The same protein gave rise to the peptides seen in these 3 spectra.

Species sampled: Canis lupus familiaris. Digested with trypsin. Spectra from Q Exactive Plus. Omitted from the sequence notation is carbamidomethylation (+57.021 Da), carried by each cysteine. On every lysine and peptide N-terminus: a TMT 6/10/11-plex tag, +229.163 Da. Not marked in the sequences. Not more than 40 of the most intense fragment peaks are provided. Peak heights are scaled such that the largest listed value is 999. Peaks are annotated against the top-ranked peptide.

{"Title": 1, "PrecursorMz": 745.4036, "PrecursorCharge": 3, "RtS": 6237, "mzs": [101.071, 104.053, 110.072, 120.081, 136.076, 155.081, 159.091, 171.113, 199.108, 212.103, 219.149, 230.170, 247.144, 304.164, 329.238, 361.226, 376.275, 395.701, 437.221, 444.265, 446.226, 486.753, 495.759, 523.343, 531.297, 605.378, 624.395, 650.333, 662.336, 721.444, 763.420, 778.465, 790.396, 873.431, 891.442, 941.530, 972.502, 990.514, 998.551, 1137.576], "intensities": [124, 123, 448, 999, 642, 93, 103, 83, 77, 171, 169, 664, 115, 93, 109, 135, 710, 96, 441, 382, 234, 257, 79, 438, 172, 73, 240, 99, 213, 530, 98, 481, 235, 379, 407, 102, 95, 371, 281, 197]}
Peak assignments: [(376.28, "y1+"), (523.34, "y2+"), (624.40, "y3+"), (721.44, "y4+"), (361.23, "y4++"), (778.47, "y5+"), (941.53, "y6+"), (998.55, "y7+"), (329.24, "b1+"), (444.27, "b2+"), (531.30, "b3+"), (662.34, "b4+"), (790.40, "b5+"), (891.44, "b6+"), (990.51, "b7+"), (1137.58, "b8+"), (873.43, "b6-H2O+"), (972.50, "b7-H2O+"), (155.08, "internal GP"), (171.11, "internal PT-CO"), (199.11, "internal PT"), (219.15, "internal VF-CO"), (247.14, "internal VF"), (304.16, "internal FVG"), (101.07, "Imm-Q"), (104.05, "Imm-M"), (120.08, "Imm-F"), (136.08, "Imm-Y"), (230.17, "tag ion")]
What it could be:
1) VN(+0.98)SMQTVFVGYGPTFK [near certain]

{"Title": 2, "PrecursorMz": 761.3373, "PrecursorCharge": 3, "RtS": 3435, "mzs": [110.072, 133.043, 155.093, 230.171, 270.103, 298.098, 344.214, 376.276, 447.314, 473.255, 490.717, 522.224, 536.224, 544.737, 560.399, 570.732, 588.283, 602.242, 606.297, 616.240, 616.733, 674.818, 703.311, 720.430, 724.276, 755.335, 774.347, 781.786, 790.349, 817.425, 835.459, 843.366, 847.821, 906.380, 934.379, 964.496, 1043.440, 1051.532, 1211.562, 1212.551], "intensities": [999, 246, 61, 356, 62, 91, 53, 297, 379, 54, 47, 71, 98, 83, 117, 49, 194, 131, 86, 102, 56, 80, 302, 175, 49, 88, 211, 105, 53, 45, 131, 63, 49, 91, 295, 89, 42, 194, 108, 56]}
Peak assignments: [(376.28, "y1+"), (447.31, "y2+"), (560.40, "y3+"), (720.43, "y4+"), (835.46, "y5+"), (964.50, "y6+"), (1051.53, "y7+"), (1211.56, "y8+"), (674.82, "y9++"), (790.35, "y11++"), (344.21, "b1+"), (473.26, "b2+"), (588.28, "b3+"), (703.31, "b4+"), (774.35, "b5+"), (934.38, "b6+"), (536.22, "b7++"), (616.24, "b8++"), (724.28, "b10++"), (781.79, "b11++"), (906.38, "a6+"), (755.34, "p-H2O+++"), (270.10, "internal CH-CO"), (298.10, "internal CH"), (110.07, "Imm-H"), (133.04, "Imm-C(cam)"), (230.17, "tag ion")]
What it could be:
1) NEDN(+0.98)ACHCSEDCLAK [near certain]

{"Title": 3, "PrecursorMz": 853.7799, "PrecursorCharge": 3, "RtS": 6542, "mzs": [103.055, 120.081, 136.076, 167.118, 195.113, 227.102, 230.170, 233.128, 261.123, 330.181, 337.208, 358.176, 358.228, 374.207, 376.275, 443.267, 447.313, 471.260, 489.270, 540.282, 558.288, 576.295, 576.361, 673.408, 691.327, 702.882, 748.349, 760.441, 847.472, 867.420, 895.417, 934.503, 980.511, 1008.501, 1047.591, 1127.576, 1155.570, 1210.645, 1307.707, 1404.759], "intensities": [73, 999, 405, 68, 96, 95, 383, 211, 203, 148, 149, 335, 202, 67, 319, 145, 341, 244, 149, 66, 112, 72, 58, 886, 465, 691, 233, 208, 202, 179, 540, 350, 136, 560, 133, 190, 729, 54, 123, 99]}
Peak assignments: [(376.28, "y1+"), (447.31, "y2+"), (576.36, "y3+"), (673.41, "y4+"), (337.21, "y4++"), (760.44, "y5+"), (847.47, "y6+"), (934.50, "y7+"), (1047.59, "y8+"), (1210.65, "y9+"), (1307.71, "y10+"), (1404.76, "y11+"), (702.88, "y11++"), (358.23, "b1+"), (489.27, "b2+"), (576.30, "b3+"), (691.33, "b4+"), (748.35, "b5+"), (895.42, "b6+"), (1008.50, "b7+"), (1155.57, "b8+"), (471.26, "b2-H2O+"), (558.29, "b3-H2O+"), (867.42, "a6+"), (980.51, "a7+"), (1127.58, "a8+"), (167.12, "internal PP-CO"), (195.11, "internal PP"), (227.10, "internal PE"), (233.13, "internal PY-CO"), (261.12, "internal PY"), (358.18, "internal PPY"), (374.21, "internal PYL"), (120.08, "Imm-F"), (136.08, "Imm-Y"), (230.17, "tag ion")]
What it could be:
1) QMSN(+0.98)GFLFPPYLSSSPEAK [near certain]

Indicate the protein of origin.
Autotaxin (ENPP2, A0A8C0YTW1).

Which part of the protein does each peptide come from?
NEDNACHCSEDCLAK (208-222), VNSMQTVFVGYGPTFK (628-643), QMSNGFLFPPYLSSSPEAK (847-865).

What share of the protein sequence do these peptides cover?
Out of 1035 residues, 50; that is 5%.